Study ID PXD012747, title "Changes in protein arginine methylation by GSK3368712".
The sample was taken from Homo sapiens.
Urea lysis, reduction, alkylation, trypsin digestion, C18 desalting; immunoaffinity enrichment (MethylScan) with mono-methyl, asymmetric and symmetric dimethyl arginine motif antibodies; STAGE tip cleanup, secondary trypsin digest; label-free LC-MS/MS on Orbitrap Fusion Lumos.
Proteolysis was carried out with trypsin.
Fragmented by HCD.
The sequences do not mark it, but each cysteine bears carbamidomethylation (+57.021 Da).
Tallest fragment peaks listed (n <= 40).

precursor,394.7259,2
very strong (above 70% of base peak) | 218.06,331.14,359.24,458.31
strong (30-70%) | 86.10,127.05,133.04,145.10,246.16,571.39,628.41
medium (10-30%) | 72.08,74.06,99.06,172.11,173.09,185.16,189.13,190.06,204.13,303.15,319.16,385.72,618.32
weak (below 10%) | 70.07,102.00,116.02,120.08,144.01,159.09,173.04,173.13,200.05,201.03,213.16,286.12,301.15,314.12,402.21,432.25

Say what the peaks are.
458.31 [y4], 218.06 [b2], 359.24 [y3], 331.14 [b3], 133.04 [a1], 86.10 [immonium L/I], 571.39 [y5], 628.41 [y6], 246.16 [y2], 72.08 [immonium V], 190.06 [a2], 189.13 [y1], 385.72 [precursor-H2O^2], 172.11 [y1-NH3], 303.15 [a3], 185.16 [internal-LV-CO], 200.05 [b2-H2O], 213.16 [internal-LV]

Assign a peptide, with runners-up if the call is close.
CGLVIGR(+14.02) - very high

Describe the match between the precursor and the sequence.
The deviation from the calculated m/z of 394.7260 is -0.2 ppm.

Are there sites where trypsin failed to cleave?
None were missed.